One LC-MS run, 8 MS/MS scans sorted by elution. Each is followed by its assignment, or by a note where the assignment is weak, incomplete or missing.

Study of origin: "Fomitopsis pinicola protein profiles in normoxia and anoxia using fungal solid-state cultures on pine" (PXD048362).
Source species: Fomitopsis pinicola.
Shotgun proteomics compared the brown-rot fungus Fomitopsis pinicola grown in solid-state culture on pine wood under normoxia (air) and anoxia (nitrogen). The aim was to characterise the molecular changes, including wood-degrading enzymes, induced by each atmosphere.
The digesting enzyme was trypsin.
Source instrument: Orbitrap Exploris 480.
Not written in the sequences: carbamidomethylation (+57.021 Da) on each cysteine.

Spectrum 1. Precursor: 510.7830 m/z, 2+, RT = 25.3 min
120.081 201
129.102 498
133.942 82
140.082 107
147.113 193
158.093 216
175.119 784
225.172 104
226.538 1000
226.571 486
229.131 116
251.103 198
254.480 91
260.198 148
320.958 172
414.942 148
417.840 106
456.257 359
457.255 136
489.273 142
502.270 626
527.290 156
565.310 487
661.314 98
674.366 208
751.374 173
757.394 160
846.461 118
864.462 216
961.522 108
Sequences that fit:
1. RLADAFTAR (prob. 99%)
Error: +0.2 ppm | Matched intensity: 50% | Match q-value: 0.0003 | Order not shown by the fragments: A3-D4, T7-A8
Peak assignments:
120.08 → imm F
158.09 → y1-NH3
175.12 → y1
229.13 → y2-NH3
456.26 → b4
502.27 → precursor-NH3++
527.29 → b5
565.31 → y5
674.37 → b6
751.37 → y7
757.39 → b7-H2O
846.46 → b8
864.46 → y8

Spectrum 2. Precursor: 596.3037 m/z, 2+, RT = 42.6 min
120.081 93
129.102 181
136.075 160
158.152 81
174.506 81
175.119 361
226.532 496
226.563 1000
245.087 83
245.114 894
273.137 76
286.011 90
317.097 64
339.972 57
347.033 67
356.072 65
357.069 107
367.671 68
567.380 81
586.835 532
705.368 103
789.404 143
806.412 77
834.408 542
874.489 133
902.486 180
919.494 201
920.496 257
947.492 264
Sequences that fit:
1. TNRYVAELPE (prob. 90%)
Error: -0.3 ppm | Matched intensity: 34% | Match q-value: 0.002 | Order not shown by the fragments: T1-A6, P9-E10
Peak assignments:
136.08 → imm Y
245.11 → y2
705.37 → b6
806.41 → a7
834.41 → b7
919.49 → a8
947.49 → b8

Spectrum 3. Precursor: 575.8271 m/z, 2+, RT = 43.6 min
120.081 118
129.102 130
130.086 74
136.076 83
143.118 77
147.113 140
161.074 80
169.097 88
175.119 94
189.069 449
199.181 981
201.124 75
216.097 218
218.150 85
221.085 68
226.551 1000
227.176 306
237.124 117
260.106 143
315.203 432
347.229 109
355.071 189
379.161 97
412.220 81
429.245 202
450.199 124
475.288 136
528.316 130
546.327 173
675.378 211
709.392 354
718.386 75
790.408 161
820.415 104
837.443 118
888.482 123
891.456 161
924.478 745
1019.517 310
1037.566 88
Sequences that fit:
1. LLSQYAQSLK (prob. 99%)
Error: +0.2 ppm | Matched intensity: 51% | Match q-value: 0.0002 | Order not shown by the fragments: none
Peak assignments:
129.10 → y1-H2O
130.09 → y1-NH3
136.08 → imm Y
147.11 → y1
199.18 → a2
201.12 → internal LS
216.10 → internal SQ
227.18 → b2
347.23 → y3
379.16 → internal SQY
450.20 → internal SQYA
475.29 → y4
528.32 → y5-H2O
546.33 → y5
709.39 → y6
820.42 → y7-NH3
837.44 → y7
891.46 → b8
924.48 → y8
1037.57 → y9
Probable second peptide in the scan: MGATDFVNPAK [z=2] - b2 189.07, y2 218.15, b3 260.11, y3 315.20, y4 429.25, y7 790.41, y10 1019.52

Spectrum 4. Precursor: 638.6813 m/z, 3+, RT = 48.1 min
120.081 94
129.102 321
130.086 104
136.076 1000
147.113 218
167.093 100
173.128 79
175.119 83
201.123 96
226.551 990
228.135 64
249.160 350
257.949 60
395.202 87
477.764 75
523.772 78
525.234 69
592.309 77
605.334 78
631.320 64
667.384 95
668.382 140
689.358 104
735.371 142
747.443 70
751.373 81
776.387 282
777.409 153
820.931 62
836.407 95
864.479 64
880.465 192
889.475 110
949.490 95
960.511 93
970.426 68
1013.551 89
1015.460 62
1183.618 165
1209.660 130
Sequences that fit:
1. LTSKGEPLQALSASNELR (prob. 90%)
Error: +0.1 ppm | Matched intensity: 12% | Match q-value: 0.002 | Order not shown by the fragments: L1-Q9, A13-L17
Peak assignments:
175.12 → y1
477.76 → b9++
689.36 → y6
776.39 → y7
889.48 → y8
960.51 → y9

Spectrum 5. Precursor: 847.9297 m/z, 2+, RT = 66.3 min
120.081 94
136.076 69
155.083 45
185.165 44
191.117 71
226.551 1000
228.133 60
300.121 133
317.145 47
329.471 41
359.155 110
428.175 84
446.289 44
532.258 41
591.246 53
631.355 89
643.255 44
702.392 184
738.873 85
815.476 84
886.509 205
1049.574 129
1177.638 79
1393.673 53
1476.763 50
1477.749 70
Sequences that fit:
1. AFPSDQYAIATQVAGR (prob. 90%)
Error: +1.5 ppm | Matched intensity: 46% | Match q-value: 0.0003 | Order not shown by the fragments: A1-F2, P3-D5, T11-R16
Peak assignments:
120.08 → imm F
136.08 → imm Y
191.12 → a2
228.13 → internal VAG
300.12 → internal PSD
591.25 → internal PSDQY
631.36 → y6
702.39 → y7
738.87 → y14++
815.48 → y8
886.51 → y9
1049.57 → y10
1177.64 → y11
1476.76 → y14

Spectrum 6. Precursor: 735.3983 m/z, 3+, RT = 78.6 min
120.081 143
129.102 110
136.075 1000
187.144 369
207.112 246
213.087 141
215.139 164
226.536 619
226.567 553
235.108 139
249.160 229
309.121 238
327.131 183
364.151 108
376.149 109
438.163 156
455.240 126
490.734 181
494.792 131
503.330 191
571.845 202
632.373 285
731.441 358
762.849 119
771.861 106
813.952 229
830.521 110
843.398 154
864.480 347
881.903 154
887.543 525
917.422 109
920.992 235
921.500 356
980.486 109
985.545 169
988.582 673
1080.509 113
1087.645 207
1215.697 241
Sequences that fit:
1. AYELTGQLADARPLFLAAQR (prob. 90%)
Error: -0.9 ppm | Matched intensity: 26% | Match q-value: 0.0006 | Order not shown by the fragments: A1-Y2, G6-D10, A11-R20
Peak assignments:
120.08 → imm F
136.08 → imm Y
207.11 → a2
235.11 → b2
364.15 → b3
571.85 → y10++
813.95 → y15++
864.48 → y16++
985.55 → y18++

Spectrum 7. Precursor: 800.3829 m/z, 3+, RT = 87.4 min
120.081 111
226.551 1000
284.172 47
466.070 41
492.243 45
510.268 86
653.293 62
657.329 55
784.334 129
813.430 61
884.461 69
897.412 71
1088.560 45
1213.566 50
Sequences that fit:
1. HASLDEMILDADGFAGVFPEHK (prob. 90%)
Error: +0.2 ppm | Matched intensity: 39% | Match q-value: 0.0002 | Order not shown by the fragments: H1-E6, L9-D12, G13-F14, G16-V17, P19-E20, H21-K22
Peak assignments:
120.08 → imm F
284.17 → y2
510.27 → y4
653.29 → b6
657.33 → y5
784.33 → b7
813.43 → y7
884.46 → y8
897.41 → b8
1088.56 → y10

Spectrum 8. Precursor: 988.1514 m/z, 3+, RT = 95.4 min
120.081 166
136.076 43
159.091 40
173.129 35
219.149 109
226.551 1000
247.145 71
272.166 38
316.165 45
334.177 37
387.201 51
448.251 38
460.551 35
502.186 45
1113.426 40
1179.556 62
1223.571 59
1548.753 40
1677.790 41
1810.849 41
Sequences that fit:
1. FVSAISYESAVMEVETEEALKNSPGFK (prob. 60%)
Peak assignments:
120.08 → imm F
136.08 → imm Y
219.15 → a2
247.15 → b2
316.17 → b3-H2O
334.18 → b3
387.20 → b4-H2O
448.25 → y4
1179.56 → y21++